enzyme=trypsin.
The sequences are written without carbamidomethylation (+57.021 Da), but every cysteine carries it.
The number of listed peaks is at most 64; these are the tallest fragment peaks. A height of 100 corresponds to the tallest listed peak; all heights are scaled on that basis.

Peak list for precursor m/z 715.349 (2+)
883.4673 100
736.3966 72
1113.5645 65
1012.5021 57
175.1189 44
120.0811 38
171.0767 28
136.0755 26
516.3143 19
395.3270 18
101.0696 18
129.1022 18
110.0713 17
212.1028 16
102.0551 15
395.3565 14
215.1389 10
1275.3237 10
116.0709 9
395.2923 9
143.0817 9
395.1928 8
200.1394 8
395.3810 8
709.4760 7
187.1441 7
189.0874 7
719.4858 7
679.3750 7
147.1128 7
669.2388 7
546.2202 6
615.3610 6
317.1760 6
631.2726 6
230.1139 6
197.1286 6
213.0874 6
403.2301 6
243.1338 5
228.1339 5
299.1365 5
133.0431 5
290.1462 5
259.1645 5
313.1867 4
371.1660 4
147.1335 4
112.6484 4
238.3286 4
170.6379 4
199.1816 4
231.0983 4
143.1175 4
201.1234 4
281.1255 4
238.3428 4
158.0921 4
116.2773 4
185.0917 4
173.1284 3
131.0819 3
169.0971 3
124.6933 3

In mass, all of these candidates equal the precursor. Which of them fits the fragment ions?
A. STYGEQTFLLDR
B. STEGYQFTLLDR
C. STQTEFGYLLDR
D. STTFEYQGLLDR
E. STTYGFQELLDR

C, that is, STQTEFGYLLDR. How many b and y ions does each candidate match? 5 for A, 5 for B, 10 for C, 5 for D and 5 for E.

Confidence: 99%
Identified fragments:
Imm-Q: 101.0696
Imm-E: 102.0551
Imm-F: 120.0811
Imm-Y: 136.0755
y1-NH3: 158.0921
b2-H2O: 171.0767
y1: 175.1189
b2: 189.0874
int(TQ-H2O): 212.1028
int(TE-H2O): 213.0874
int(TQ): 230.1139
int(TE): 231.0983
y2: 290.1462
b3-H2O: 299.1365
y3: 403.2301
y4: 516.3143
y5: 679.3750
y6: 736.3966
y7: 883.4673
y8: 1012.5021
y9: 1113.5645